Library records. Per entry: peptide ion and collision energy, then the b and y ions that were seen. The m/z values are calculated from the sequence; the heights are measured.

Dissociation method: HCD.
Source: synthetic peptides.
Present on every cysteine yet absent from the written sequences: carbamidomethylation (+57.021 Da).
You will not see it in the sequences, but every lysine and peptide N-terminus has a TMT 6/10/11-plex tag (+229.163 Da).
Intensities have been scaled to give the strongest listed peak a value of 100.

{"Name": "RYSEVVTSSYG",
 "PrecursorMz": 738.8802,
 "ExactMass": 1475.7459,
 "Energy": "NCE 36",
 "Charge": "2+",
 "mz": [239.103,326.135,386.271,413.167,432.742,482.277,514.214,532.801,549.335,576.317,619.833,636.367,701.364,765.409,864.478,963.546,1064.594,1151.626,1238.658],
 "intensity": [98,14,11,4,73,100,4,92,4,83,54,14,9,45,45,35,16,14,20],
 "ann": ["y2","y3","b1","y4","b5^2+","b6^2+","y5","b7^2+","b2","b8^2+","b9^2+","b3","b10^2+","b4","b5","b6","b7","b8","b9"]}

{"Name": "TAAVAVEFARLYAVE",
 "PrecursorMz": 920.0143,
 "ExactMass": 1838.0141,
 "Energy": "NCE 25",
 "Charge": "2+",
 "mz": [148.060,247.129,318.166,331.218,402.255,473.292,481.229,572.361,594.313,623.361,643.398,679.903,742.466,750.414,761.435,796.954,821.452,846.488,871.509,968.520,1018.577,1089.614,1097.563,1196.631,1267.668,1358.799,1366.737,1437.774],
 "intensity": [2,7,4,19,18,28,3,35,2,11,18,8,17,4,24,35,3,100,14,12,2,3,8,6,11,2,4,3],
 "ann": ["y1","y2","y3","b1","b2","b3","y4","b4","y5","b10^2+","b5","b11^2+","b6","y6","b12^2+","b13^2+","y7","b14^2+","b7","y8","b8","b9","y9","y10","y11","b11","y12","y13"]}

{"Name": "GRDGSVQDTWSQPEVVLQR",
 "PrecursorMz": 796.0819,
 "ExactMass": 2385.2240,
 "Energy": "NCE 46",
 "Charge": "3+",
 "mz": [175.119,222.150,279.664,287.192,303.178,308.174,351.690,401.224,416.262,443.293,465.254,515.330,522.767,558.320,573.291,614.398,666.331,702.373,709.847,743.441,773.876,801.442,840.494,929.500,968.552,1044.527,1055.584,1145.575,1241.664],
 "intensity": [58,6,15,5,13,3,13,4,17,9,22,17,100,10,16,26,4,6,3,12,2,8,36,4,3,24,9,3,2],
 "ann": ["y1","b2^2+","b3^2+","b1","y2","b4^2+","b5^2+","b6^2+","y3","b2","b7^2+","y4","b8^2+","b3","b9^2+","y5","b10^2+","b5","b11^2+","y6","b12^2+","b6","y7","b7","y8","b8","y9","b9","y10"]}

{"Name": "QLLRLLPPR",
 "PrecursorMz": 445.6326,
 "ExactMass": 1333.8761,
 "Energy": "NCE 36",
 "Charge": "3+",
 "mz": [175.119,185.116,272.172,358.229,369.224,370.753,376.250,427.295,432.793,471.313,482.309,483.837,489.335,532.363,580.889,584.397,595.393,740.498,853.582,966.666],
 "intensity": [49,9,12,37,75,58,3,42,4,54,29,100,11,12,11,19,38,1,2,2],
 "ann": ["y1","y3^2+","y2","b1","y3","b4^2+","y6^2+","b5^2+","y7^2+","b2","y4","b6^2+","y8^2+","b7^2+","b8^2+","b3","y5","b4","b5","b6"]}

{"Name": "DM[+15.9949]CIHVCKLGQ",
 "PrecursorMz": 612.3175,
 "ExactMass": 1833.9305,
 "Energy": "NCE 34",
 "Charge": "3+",
 "mz": [147.076,204.098,345.197,417.739,451.707,467.273,492.233,501.241,535.803,581.256,592.345,652.263,672.360,745.878,765.347,834.471,902.406,933.539,1070.598],
 "intensity": [42,5,31,2,62,5,14,11,32,9,3,32,4,2,40,100,6,52,12],
 "ann": ["y1","y2","b1","y5^2+","b5^2+","y6^2+","b2","b6^2+","y7^2+","b7^2+","y8^2+","b3","y9^2+","y10^2+","b4","y5","b5","y6","y7"]}

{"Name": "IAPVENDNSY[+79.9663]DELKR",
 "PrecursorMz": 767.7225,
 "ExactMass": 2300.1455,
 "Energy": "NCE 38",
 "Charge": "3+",
 "mz": [175.119,266.692,323.234,343.254,387.755,414.291,445.269,511.344,532.377,566.784,610.300,610.413,645.461,667.321,724.835,739.455,774.503,781.856,846.377,853.498,889.530,944.438,968.525,979.957,1064.024,1082.568,1132.560,1169.600,1219.592,1333.635,1448.662,1527.657,1656.699],
 "intensity": [39,7,18,89,62,100,8,5,4,4,9,30,4,56,10,24,15,14,5,8,4,39,23,20,12,4,2,2,4,5,3,3,2],
 "ann": ["y1","y2^2+","y3^2+","b1","y4^2+","b2","y5^2+","b3","y2","y6^2+","y7^2+","b4","y3","y8^2+","y9^2+","b5","y4","y10^2+","y11^2+","b6","y5","y13^2+","b7","y14^2+","b14^2+","b8","y6","b9","y7","y8","y9","b11","b12"]}

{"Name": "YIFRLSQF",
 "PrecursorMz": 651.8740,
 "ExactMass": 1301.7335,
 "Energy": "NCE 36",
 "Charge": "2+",
 "mz": [166.086,294.145,381.177,393.234,405.247,461.789,505.305,506.318,569.335,650.362,653.386,797.430,809.487,910.515,1009.603],
 "intensity": [18,8,5,65,42,6,26,100,35,19,50,35,6,79,6],
 "ann": ["y1","y2","y3","b1","b4^2+","b5^2+","b6^2+","b2","b7^2+","y5","b3","y6","b4","y7","b6"]}

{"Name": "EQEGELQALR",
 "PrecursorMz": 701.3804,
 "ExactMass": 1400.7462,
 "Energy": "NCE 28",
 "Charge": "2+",
 "mz": [175.119,359.213,487.271,600.383,616.314,786.447,802.378,915.462,1043.548],
 "intensity": [100,75,25,50,50,25,75,25,50],
 "ann": ["y1","b1","b2","y5","b3","y7","b5","b6","y9"]}

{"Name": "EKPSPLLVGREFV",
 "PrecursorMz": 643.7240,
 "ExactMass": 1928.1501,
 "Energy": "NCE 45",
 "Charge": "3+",
 "mz": [358.739,359.213,407.265,450.781,499.308,515.308,550.298,555.850,607.320,612.392,661.926,690.437,706.388,716.471,785.980,819.472,900.555,932.556,1029.609,1110.692,1116.641,1213.694],
 "intensity": [33,53,5,58,13,7,5,100,32,56,11,11,31,16,4,26,5,11,22,3,8,22],
 "ann": ["b2^2+","b1","b3^2+","b4^2+","b5^2+","y9^2+","y4","b6^2+","y5","b7^2+","b8^2+","b9^2+","y6","b2","y12^2+","y7","b4","y8","y9","b6","y10","y11"]}

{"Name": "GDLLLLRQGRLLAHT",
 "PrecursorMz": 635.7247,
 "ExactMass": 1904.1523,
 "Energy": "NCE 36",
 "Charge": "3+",
 "mz": [120.066,257.124,287.192,328.162,402.219,441.246,505.832,515.303,554.330,569.861,582.852,628.387,639.394,676.422,732.964,741.471,752.478,789.506,825.025,854.555,895.511],
 "intensity": [9,66,6,19,100,6,38,41,6,6,9,72,9,12,9,47,66,9,31,12,22],
 "ann": ["y1","y2","b1","y3","b2","y4","b7^2+","b3","y5","b8^2+","y10^2+","b4","y11^2+","b10^2+","b11^2+","b5","y13^2+","b12^2+","b13^2+","b6","y8"]}

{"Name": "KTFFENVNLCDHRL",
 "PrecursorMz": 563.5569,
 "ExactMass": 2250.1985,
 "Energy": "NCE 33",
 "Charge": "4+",
 "mz": [132.102,213.135,270.648,288.203,294.218,344.742,350.663,407.205,418.276,425.262,464.227,491.810,540.289,556.331,613.353,662.887,700.320,719.908,776.450,813.404,927.447],
 "intensity": [1,3,1,3,2,3,5,5,17,36,3,23,11,51,100,24,23,21,2,9,7],
 "ann": ["y1","y3^2+","y4^2+","y2","b1^2+","b2^2+","y5^2+","y6^2+","b3^2+","y3","y7^2+","b4^2+","y4","b5^2+","b6^2+","b7^2+","y5","b8^2+","b9^2+","y6","y7"]}